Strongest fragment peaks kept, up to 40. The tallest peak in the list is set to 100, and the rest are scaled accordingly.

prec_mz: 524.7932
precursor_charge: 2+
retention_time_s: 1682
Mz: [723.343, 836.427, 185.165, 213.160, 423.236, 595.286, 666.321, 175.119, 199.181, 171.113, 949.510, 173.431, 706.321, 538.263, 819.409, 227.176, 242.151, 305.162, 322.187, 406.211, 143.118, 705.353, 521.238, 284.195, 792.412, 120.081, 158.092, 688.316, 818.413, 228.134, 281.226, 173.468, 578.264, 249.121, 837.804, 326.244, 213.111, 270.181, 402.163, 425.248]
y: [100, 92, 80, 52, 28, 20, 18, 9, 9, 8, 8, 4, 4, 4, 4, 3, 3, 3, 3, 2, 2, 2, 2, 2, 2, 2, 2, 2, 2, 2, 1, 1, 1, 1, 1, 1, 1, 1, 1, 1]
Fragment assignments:
| m/z | ion |
|---|---|
| 120.081 | immonium F |
| 143.118 | internal LG-CO |
| 158.092 | y1-NH3 |
| 171.113 | internal LG |
| 175.119 | y1 |
| 185.165 | a2 |
| 199.181 | internal LL-CO |
| 213.160 | b2 |
| 227.176 | internal LL |
| 242.151 | internal LGA |
| 249.121 | internal TF |
| 284.195 | internal LLG |
| 305.162 | y2-NH3 |
| 322.187 | y2 |
| 326.244 | b3 |
| 406.211 | y3-NH3 |
| 423.236 | y3 |
| 521.238 | y4-NH3 |
| 538.263 | y4 |
| 595.286 | y5 |
| 666.321 | y6 |
| 706.321 | y7-NH3 |
| 723.343 | y7 |
| 818.413 | y8-H2O |
| 836.427 | y8 |
| 949.510 | y9 |
Possible sequences:
1. VLLGAGDTFR (confidence 99%)
PTMs: none
Cleavages seen: 9 of 9
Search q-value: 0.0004
Organism: Fusobacterium nucleatum
Observed mass: 1047.572 Da
Residues the ladder does not order: none

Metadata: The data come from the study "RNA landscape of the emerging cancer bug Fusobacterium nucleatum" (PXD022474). Sample source (organism): Fusobacterium nucleatum subsp. nucleatum ATCC 23726. Experimental condition: strain: ATCC 23726. Protein digestion was performed with trypsin. Fragmentation by HCD; spectra measured on Orbitrap Fusion.